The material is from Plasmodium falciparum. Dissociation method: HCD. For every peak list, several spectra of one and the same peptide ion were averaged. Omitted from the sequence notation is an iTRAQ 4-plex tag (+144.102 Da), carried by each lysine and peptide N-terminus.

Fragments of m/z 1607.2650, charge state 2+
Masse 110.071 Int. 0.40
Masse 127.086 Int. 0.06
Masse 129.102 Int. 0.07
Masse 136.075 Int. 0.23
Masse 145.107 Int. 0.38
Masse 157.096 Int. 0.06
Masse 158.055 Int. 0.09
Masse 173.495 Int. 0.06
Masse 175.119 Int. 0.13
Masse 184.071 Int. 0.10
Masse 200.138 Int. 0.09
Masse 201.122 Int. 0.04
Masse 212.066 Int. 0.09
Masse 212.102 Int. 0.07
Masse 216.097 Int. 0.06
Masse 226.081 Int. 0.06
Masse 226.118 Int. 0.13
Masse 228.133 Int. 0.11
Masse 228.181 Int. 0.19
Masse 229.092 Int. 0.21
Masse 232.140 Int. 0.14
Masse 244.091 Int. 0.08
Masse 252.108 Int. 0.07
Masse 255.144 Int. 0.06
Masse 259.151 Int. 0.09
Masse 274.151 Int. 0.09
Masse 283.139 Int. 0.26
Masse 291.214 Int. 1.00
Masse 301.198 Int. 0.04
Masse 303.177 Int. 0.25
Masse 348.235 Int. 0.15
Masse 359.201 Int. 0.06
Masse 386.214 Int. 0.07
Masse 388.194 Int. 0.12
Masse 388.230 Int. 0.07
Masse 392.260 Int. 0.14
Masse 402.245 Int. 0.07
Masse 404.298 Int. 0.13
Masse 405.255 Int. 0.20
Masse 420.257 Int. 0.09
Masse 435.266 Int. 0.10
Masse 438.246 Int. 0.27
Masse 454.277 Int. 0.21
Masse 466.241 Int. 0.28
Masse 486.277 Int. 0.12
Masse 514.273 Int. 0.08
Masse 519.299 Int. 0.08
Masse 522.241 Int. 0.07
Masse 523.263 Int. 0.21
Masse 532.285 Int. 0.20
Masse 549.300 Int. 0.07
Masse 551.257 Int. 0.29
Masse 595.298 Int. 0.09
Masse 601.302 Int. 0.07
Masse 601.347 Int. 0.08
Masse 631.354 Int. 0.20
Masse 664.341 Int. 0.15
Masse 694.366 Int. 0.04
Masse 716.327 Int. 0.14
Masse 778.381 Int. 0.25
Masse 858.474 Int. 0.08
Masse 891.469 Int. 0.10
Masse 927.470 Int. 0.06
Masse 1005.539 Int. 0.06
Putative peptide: ENYLNIQNNIQNNNNNNNYYFYK, probability 90%
Monoisotopic mass: 3212.5155 Da
Explained intensity: 35%
Backbone bonds with an ion: 10 of 22
Order taken from the database: Q7-N18
Annotated peaks: {"imm. Y": 136.075, "intact tag": 145.107, "b1+": 274.151, "y1+": 291.214, "b2+": 388.194, "y2+": 454.277, "a3+": 523.263, "b3+": 551.257, "y3+": 601.347, "b4+": 664.341, "b5+": 778.381, "b6+": 891.469, "y5+": 927.470}